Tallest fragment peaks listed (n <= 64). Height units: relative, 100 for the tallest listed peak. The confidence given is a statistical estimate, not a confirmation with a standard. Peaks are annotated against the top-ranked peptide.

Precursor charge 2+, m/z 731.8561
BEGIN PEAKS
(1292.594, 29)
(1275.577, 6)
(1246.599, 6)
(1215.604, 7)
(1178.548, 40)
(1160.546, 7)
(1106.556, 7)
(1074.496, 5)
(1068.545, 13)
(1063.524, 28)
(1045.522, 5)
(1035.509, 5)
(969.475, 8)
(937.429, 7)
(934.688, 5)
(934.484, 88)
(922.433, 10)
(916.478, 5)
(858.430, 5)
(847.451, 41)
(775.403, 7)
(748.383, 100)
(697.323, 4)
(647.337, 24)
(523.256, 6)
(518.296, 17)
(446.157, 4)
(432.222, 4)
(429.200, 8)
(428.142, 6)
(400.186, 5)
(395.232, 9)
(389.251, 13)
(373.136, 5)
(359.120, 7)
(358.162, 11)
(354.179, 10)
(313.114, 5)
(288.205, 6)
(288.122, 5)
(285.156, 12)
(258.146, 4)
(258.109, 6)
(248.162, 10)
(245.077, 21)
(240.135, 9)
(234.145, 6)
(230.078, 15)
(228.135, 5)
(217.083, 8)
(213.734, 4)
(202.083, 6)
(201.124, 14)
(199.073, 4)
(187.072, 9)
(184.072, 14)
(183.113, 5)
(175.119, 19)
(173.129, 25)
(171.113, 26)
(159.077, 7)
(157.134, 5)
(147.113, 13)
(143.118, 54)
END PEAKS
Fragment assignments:
| m/z | ion |
|---|---|
| 175.119 | y1 +R |
| 288.205 | y2 +L |
| 389.251 | y3 +T |
| 518.296 | y4 +E |
| 647.337 | y5 +E |
| 748.383 | y6 +T |
| 847.451 | y7 +V |
| 934.484 | y8 +S |
| 1063.524 | y9 +E |
| 1178.548 | y10 +S[+27.9949] |
| 1292.594 | y11 +N |
| 171.113 | b2 +GL |
| 285.156 | b3 +N |
| 400.186 | b4 +S[+27.9949] |
| 916.478 | y8-H2O |
| 1045.522 | y9-H2O |
| 523.256 | y9-H2O++ |
| 1160.546 | y10-H2O |
| 1275.577 | y11-NH3 |
| 697.323 | b7-H2O |
| 143.118 | a2 |
| 173.129 | internal-VT-CO |
| 183.113 | internal-VT-H2O |
| 199.073 | internal-ES-H2O |
| 201.124 | internal-VT |
| 202.083 | internal-NS[+27.9949]-CO |
| 217.083 | internal-ES |
| 228.135 | internal-LN |
| 230.078 | internal-NS[+27.9949] |
| 245.077 | internal-S[+27.9949]E |
| 359.120 | internal-NS[+27.9949]E |
Proposed peptides:
#1 GLNS[+27.9949]ESVTEETLR, 0.90
Chemical formula: C59H99N17O26 | Calculated monoisotopic mass: 1461.6947 Da | Intensity explained: 73% | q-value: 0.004 | Organism: Rattus norvegicus | Residues the ladder does not order: G1-L2

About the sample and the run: The sample is from Rattus norvegicus. Sample details: strain: Sprague-Dawley; material: liver; treatment: none (standard diet alone); dose: 0 mg/kg body weight; medium: standard diet; time: 12 weeks. Proteolytic enzyme: trypsin. MS instrument: Q Exactive | fragmentation: HCD.